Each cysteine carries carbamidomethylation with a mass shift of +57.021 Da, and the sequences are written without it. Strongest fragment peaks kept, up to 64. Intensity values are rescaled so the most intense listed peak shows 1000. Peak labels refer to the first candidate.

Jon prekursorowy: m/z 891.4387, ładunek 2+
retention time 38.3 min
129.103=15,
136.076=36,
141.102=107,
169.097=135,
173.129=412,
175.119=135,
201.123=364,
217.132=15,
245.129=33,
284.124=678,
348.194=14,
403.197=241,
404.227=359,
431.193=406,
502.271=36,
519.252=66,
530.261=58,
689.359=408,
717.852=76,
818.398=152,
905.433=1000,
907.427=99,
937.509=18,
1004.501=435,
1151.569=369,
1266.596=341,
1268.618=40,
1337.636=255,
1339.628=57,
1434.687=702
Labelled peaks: 141.102: PA-CO internal; 169.097: PA internal; 173.129: a2+; 175.119: y1+; 201.123: b2+; 217.132: FP-CO internal; 245.129: FP internal; 284.124: PAD internal; 348.194: b3+; 404.227: y3+; 431.193: FPAD internal; 519.252: y4+; 530.261: PADFV internal; 689.359: y6+; 717.852: y13++; 818.398: y7+; 905.433: y8+; 1004.501: y9+; 1151.569: y10+; 1266.596: y11+; 1337.636: y12+; 1434.687: y13+
Top candidate: SLFPADFVSEGLDQTR
How sure: high, 99%
Modified residues: none | Chemical formula: C79H120N20O27 | Error: -0.2 ppm | Intensity explained: 92% | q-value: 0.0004 | Protein match: isoleucine--tRNA ligase (LMXM_36_5620, E9ATZ6) | Residues: 590-605 | Observed mass: 1780.863 Da

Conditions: The origin of the sample is Leishmania mexicana MHOM/GT/2001/U1103. Recorded for this sample: run type: fraction series; time: promastigote stage; material: deflagellated cell bodies; extract: detergent-soluble (1% octylglucoside supernatant); fraction: gel slice 3. Proteins were digested with trypsin. Mass spectrometer used: Q Exactive.